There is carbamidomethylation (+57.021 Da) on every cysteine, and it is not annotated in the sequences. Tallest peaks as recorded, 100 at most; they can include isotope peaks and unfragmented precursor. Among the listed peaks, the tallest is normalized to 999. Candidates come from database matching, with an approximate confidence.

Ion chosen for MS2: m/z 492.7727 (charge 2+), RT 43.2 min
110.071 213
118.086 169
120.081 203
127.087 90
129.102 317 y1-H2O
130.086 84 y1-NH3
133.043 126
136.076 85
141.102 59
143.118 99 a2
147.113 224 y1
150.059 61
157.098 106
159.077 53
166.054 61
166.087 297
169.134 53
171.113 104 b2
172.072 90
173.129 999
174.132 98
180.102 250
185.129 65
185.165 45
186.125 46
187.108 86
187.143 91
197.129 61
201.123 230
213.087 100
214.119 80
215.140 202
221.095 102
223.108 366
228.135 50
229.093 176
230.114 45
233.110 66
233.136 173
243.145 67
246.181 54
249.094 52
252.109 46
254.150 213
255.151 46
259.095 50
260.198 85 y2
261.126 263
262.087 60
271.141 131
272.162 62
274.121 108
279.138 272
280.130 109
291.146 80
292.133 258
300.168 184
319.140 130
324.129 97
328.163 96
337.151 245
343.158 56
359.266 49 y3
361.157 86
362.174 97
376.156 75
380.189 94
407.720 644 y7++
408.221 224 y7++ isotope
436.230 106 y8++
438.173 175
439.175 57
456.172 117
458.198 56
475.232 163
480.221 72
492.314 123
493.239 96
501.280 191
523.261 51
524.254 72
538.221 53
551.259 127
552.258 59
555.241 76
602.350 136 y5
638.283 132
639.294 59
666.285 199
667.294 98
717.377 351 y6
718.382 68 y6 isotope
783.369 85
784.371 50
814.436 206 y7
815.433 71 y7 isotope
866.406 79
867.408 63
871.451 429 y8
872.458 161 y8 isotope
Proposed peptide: LGPDNEVLK
Reliability: 0.99
Modifications: none
Mass error: +2.1 ppm
Bonds covered: 7 of 8
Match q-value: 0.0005
Species: Danio rerio
Observed mass: 983.531 Da
Cleavage: one end was not made by the enzyme
Order not fixed by the main ion series: N5-E6

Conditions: The biological source of the sample is Danio rerio. Sample details: material: gut; genotype: wild type. Digestion of the proteins employed trypsin. How were the spectra acquired? On Orbitrap Exploris 480, using HCD.